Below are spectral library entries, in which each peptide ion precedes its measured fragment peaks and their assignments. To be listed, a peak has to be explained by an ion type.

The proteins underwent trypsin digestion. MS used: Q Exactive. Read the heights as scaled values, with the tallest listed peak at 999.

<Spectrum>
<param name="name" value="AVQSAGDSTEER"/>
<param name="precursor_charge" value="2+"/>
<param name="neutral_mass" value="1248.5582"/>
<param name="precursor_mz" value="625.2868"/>
<mz_values>101.071 143.118 171.113 304.162 621.282 793.329 864.378 951.398 952.397</mz_values>
<intensity_values>812 971 313 217 243 999 276 362 370</intensity_values>
<ion>"imm(Q)" "a2" "b2" "y2" "y5" "y7" "y8" "y9" "y9 M+1"</ion>
</Spectrum>
Confidence in the match: confident, 99%